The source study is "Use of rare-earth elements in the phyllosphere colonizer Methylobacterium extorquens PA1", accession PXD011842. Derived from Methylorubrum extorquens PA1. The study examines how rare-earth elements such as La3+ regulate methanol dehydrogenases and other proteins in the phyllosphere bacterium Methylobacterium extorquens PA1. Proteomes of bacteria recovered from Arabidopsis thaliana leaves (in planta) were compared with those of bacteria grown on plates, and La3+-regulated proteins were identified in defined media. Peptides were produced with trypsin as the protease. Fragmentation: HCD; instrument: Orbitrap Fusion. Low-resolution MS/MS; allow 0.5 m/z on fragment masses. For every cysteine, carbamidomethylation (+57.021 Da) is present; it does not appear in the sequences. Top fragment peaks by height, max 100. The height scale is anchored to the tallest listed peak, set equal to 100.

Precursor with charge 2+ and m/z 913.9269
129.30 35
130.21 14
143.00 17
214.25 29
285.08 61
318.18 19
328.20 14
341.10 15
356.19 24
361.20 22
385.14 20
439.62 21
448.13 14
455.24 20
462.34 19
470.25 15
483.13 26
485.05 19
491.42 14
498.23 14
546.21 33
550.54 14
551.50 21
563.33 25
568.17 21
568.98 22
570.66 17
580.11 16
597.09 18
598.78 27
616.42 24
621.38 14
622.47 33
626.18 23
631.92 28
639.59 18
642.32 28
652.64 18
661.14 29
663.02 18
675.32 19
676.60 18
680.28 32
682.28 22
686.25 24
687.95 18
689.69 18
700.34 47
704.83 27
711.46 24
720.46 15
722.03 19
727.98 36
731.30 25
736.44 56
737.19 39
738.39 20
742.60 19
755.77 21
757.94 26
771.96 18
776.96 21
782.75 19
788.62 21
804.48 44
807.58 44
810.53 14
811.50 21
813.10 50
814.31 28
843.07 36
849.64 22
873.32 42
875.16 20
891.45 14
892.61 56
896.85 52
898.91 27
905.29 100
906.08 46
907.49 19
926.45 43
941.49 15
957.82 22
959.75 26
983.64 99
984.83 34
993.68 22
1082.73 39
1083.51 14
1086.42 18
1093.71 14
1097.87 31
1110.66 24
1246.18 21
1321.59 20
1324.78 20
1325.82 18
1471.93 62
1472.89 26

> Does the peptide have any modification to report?
No modifications to list.

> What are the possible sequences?
SDDANGNAVGLLHQEMR
How sure: 99%

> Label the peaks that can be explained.
563.33 [y4], 700.34 [y5 +H], 926.45 [y7 +LL], 983.64 [y8 +G], 1082.73 [y9 +V], 1324.78 [y12 +GNA], 663.02 [y12²⁺], 813.10 [y15²⁺ +DAN], 318.18 [b3 +SDD], 682.28 [y5-H2O], 485.05 [b5-H2O], 361.20 [a4], 905.29 [precursor-H2O²⁺], 984.83 [y8 13C], 1325.82 [y12 13C]